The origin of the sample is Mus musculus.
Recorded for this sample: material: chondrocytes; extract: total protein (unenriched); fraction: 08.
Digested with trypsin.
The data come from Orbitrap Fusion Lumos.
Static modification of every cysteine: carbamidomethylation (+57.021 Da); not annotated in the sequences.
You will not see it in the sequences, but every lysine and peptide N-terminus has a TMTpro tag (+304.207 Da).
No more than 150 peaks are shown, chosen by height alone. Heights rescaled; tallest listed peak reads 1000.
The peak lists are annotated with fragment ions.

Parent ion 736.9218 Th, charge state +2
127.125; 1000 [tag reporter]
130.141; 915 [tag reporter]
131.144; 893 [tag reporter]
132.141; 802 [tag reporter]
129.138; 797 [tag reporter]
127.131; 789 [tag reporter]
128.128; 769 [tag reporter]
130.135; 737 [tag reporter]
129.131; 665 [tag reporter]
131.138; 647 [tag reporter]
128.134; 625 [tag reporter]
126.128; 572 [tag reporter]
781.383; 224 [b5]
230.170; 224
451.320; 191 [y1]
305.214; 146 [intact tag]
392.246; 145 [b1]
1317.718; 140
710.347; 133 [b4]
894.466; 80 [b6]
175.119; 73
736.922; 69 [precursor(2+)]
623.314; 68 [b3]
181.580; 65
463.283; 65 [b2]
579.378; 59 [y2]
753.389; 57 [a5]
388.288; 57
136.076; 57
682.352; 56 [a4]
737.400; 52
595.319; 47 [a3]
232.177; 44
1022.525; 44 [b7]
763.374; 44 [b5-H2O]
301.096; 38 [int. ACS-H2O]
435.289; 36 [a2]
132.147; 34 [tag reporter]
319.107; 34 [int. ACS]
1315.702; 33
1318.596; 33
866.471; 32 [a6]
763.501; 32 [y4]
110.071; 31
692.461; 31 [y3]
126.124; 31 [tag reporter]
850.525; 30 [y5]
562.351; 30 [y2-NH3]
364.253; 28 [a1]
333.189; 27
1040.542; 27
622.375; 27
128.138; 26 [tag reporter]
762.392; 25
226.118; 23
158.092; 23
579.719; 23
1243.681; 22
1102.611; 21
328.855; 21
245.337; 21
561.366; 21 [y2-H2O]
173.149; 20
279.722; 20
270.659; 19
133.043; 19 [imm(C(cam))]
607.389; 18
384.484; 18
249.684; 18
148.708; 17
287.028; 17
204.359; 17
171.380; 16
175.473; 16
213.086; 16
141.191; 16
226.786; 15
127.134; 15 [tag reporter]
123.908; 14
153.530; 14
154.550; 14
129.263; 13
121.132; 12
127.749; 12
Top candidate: SACSAIQK - 99%
Explained intensity: 89%; Measured neutral mass: 1471.829 Da; Stretches of unproven order: none